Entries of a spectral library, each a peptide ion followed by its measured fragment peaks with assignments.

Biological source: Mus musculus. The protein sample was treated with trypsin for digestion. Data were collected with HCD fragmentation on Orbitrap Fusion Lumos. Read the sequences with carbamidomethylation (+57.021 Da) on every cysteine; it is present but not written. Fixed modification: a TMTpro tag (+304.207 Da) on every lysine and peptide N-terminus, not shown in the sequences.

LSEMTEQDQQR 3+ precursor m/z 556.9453
[
101.071; I=3 (imm. Q)
102.055; I=11 (imm. E)
104.053; I=20 (imm. M)
158.093; I=3 (y1-17)
175.119; I=15 (y1)
185.092; I=2
199.072; I=4
203.103; I=7 (TE-28 internal)
213.087; I=3 (TE-18 internal)
215.085; I=6 (MT-18 internal)
227.067; I=2
230.171; I=3
231.098; I=6 (TE internal)
233.096; I=3 (MT internal)
240.098; I=7
244.093; I=4 (QD internal)
286.152; I=6 (y2-17)
303.178; I=9 (y2)
305.215; I=5 (tag ion)
328.660; I=4 (y5-18(2+))
338.099; I=2
355.125; I=5
372.152; I=3 (QDQ internal)
380.157; I=2
390.304; I=6 (a1)
396.200; I=3
397.183; I=3
413.226; I=3 (y3-18)
414.210; I=9 (y3-17)
418.299; I=26 (b1)
424.730; I=3
431.237; I=34 (y3)
433.735; I=4
451.321; I=3
475.254; I=5
487.321; I=14 (b2-18)
489.252; I=2
505.332; I=26 (b2)
529.238; I=4 (y4-17)
546.265; I=31 (y4)
564.406; I=2
606.380; I=16 (a3)
616.364; I=11 (b3-18)
633.373; I=4
634.375; I=100 (b3)
656.313; I=5 (y5-18)
657.297; I=17 (y5-17)
674.323; I=45 (y5)
737.421; I=7 (a4)
747.405; I=2 (b4-18)
765.416; I=30 (b4)
768.329; I=4
785.356; I=9 (y6-18)
786.346; I=6 (y6-17)
803.367; I=30 (y6)
822.434; I=2
848.453; I=11 (b5-18)
860.388; I=2
866.464; I=6 (b5)
886.404; I=2 (y7-18)
887.390; I=4 (y7-17)
904.415; I=25 (y7)
995.508; I=3 (b6)
1035.457; I=3 (y8)
]
How sure: high, 99%